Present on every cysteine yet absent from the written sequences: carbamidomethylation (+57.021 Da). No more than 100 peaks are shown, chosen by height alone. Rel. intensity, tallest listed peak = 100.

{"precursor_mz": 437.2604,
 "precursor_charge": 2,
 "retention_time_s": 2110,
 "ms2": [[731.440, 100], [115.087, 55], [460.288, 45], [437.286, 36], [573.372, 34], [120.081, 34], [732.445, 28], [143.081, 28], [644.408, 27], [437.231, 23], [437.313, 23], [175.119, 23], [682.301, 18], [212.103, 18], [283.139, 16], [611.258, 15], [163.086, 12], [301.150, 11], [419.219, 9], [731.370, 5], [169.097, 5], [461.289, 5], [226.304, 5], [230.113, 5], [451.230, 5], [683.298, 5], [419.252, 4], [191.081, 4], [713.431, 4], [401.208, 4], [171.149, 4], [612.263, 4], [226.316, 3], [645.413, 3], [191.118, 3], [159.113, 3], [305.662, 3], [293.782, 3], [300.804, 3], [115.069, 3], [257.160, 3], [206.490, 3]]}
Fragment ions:
175.12  y1 +R
460.29  y4 +SVV
573.37  y5 +L
644.41  y6 +A
731.44  y7 +S
143.08  b1 +(+43.01)-V
230.11  b2 +S
301.15  b3 +A
257.16  y2-NH3
713.43  y7-H2O
212.10  b2-H2O
283.14  b3-H2O
115.09  a1
461.29  y4 13C
645.41  y6 13C
732.45  y7 13C
Candidates:
* (+43.01)-VSALSVVR	85%
Modifications: carbamylation on the N-terminus
Calculated mass: 872.5080 Da
Matched intensity: 63%
Protein match: Electrogenic aspartate/glutamate antiporter SLC25A13, mitochondrial (Slc25a13, Q9QXX4)
Location: 469-476
Species: Mus musculus
Precursor neutral mass: 872.506 Da
Order not shown by the fragments: S5-V7

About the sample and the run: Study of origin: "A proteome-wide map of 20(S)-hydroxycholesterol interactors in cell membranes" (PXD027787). Sampled organism(s): Mus musculus. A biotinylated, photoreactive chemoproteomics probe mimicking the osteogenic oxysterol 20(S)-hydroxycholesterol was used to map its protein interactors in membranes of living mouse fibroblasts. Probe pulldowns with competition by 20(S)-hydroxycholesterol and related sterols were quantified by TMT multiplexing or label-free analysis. The sample: strain: NIH3T3; material: cell lysate; extract: biotinylated 20(S)-hydroxycholesterol probe pulldown. The peptides result from digestion with trypsin. Spectra were acquired by HCD fragmentation.